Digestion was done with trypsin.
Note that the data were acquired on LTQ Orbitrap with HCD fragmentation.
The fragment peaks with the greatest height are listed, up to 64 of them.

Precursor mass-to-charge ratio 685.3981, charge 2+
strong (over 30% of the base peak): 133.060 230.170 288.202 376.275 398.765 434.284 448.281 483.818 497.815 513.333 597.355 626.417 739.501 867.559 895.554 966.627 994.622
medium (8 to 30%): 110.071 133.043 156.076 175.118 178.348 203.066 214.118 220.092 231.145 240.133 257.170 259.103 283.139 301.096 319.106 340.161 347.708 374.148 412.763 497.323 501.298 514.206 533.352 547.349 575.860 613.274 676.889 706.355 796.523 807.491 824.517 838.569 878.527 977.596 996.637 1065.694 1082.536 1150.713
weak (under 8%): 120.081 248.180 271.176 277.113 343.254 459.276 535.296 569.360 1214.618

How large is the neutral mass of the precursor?
1368.782 Da, obtained as 2 × (m/z − 1.00728).

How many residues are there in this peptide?
Its length is 11 residues.

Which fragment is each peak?
- y1, 133.06
- y2, 220.09
- y3, 277.11
- b2, 501.30
- b5, 824.52
- b5(2+), 412.76
- b6, 895.55
- b6(2+), 448.28
- b7, 994.62
- b7(2+), 497.82
- b8(2+), 547.35
- b9, 1150.71
- b9(2+), 575.86
- y2-NH3, 203.07
- y3-H2O, 259.10
- b3-NH3, 597.36
- b5-NH3, 807.49
- b6-NH3, 878.53
- b7-NH3, 977.60
- a5, 796.52
- a6, 867.56
- a7, 966.63
- p-NH3(2+), 676.89
- tag ion, 230.17

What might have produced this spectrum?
{"(tmt)-DRLPLAVVGSN": "very likely, 90%"}

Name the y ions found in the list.
y1, y2 and y3.

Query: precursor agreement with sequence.
Referenced to the computed m/z of 685.4037, the error is -8.1 ppm.